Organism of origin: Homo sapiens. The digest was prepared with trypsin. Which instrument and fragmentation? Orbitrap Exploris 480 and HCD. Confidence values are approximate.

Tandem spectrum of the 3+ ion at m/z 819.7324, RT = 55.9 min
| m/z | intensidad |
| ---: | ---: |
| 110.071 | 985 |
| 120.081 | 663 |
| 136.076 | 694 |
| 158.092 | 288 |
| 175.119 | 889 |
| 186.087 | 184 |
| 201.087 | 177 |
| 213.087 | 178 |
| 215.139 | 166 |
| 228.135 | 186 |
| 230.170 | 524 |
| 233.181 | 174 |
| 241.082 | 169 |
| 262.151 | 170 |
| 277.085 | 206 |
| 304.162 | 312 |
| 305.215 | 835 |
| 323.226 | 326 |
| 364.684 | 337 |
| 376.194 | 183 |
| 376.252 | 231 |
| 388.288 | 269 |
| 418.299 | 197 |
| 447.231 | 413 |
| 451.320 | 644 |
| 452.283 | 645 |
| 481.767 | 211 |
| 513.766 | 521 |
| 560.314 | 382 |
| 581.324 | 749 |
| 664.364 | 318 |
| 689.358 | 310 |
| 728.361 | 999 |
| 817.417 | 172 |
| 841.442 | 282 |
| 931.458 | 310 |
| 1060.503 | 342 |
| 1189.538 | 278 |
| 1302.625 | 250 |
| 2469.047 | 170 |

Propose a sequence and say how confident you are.
1. (+304.21)-FEM(+15.99)LNAELEENQELANSR | 99%

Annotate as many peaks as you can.
| m/z | ion |
|---|---|
| 120.08 | imm F |
| 158.09 | y1-NH3 |
| 175.12 | y1 |
| 186.09 | internal-NA |
| 201.09 | internal-AE |
| 228.14 | internal-LN |
| 262.15 | y2 |
| 277.09 | internal-EM(+15.99) |
| 305.22 | whole tag |
| 376.19 | y3 |
| 447.23 | y4 |
| 452.28 | b1 |
| 560.31 | y5 |
| 581.32 | b2 |
| 664.36 | b3-CH4SO |
| 689.36 | y6 |
| 728.36 | b3 |
| 817.42 | y7 |
| 841.44 | b4 |
| 931.46 | y8 |
| 1060.50 | y9 |
| 1189.54 | y10 |
| 1302.63 | y11 |

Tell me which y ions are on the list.
y1, y2, y3, y4, y5, y6, y7, y8, y9, y10 and y11.

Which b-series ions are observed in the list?
b1, b2, b3 and b4.

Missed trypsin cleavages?
Missed sites: 0.